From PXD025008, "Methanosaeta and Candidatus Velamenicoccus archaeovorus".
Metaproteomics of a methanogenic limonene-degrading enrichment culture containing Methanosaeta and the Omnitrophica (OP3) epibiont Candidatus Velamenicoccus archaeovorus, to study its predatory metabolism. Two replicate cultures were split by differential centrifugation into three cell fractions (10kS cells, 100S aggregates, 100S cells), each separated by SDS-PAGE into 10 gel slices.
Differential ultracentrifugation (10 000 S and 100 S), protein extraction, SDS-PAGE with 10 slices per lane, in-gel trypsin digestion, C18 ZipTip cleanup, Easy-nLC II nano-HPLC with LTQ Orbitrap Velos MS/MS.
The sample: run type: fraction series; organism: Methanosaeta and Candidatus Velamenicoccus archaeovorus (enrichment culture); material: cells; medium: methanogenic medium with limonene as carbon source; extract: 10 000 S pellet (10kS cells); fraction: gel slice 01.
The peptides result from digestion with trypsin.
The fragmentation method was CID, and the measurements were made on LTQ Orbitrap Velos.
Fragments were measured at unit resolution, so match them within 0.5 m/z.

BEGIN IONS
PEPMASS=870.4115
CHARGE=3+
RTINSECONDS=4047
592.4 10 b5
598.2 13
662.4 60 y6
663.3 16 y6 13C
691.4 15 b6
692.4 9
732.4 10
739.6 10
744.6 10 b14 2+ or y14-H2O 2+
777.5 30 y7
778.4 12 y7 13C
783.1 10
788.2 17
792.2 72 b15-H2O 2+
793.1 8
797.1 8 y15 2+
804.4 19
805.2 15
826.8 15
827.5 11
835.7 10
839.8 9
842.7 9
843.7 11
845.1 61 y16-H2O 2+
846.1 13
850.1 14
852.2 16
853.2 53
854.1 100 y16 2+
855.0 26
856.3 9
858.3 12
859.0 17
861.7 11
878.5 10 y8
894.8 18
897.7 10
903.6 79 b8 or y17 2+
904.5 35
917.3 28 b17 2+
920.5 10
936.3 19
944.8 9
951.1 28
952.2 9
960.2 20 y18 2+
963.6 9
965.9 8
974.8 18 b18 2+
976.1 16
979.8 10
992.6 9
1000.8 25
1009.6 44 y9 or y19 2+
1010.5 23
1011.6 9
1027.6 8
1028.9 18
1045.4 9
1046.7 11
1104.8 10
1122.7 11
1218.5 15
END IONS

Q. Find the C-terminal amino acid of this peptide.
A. Arginine (R).

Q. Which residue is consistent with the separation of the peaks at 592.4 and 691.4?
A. It works out to 99.0, which fits valine (V) (residue mass 99.1).

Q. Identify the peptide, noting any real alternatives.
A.
- EGYEIVLVNSNPATIMTDPGM[Oxidation]ADR, 98%

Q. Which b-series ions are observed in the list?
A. b5, b6, b17 and b18.

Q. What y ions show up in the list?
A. y6, y7, y8, y15, y16 and y18.

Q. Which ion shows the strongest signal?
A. For m/z 854.1, the assignment is y16 2+: the last 16 residues (NSNPATIMTDPGMADR), charge 2+.